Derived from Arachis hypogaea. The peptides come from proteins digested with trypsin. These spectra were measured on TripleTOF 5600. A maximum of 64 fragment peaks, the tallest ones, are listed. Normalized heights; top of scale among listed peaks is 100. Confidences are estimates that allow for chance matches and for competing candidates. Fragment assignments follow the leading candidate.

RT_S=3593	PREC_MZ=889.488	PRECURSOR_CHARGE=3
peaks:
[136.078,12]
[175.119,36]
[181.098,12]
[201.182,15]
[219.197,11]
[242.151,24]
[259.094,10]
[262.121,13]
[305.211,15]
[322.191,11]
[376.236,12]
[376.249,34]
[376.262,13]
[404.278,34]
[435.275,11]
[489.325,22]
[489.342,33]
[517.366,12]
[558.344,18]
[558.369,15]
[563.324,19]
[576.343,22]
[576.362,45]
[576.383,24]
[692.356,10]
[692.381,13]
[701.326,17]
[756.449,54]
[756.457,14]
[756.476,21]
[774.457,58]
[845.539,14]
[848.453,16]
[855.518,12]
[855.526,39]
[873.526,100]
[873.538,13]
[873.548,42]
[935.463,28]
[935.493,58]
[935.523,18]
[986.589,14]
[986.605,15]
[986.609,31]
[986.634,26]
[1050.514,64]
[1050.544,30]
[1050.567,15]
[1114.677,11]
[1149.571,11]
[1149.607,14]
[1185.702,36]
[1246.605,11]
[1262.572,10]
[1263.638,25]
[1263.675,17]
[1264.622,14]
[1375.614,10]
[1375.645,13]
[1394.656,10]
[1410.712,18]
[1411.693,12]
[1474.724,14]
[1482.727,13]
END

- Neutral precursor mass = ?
  2665.442 Da, from (m/z − 1.00728) × 3.

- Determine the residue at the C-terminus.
  Arginine [R].

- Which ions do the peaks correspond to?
  175.119 y1; 322.191 y2; 435.275 y3; 563.324 y4; 692.381 y5; 848.453 y7; 935.493 y8; 1050.514 y9; 1149.607 y10; 1263.638 y11; 1410.712 y12; 376.249 b1; 489.342 b2; 576.362 b3; 774.457 b5; 873.538 b6; 986.609 b7; 1114.677 b8; 1185.702 b9; 1246.605 y11-NH3; 756.457 b5-H2O; 855.526 b6-H2O; 845.539 a6; 242.151 int LQ; 262.121 int FN; 305.211 whole tag

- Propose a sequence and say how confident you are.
  (+304.21)-ALSPTVLQAAFNVDSGVEQLFR, probability 0.99

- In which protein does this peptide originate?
  Cupin type-1 domain-containing protein (Ahy_B08g094160, A0A444Y8A4), residues 321 to 342; number of other genes with the same peptide: 1.

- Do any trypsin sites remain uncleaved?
  No site was missed.

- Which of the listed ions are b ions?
  b1, b2, b3, b5, b6, b7, b8 and b9.

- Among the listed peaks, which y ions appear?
  y1, y2, y3, y4, y5, y7, y8, y9, y10, y11 and y12.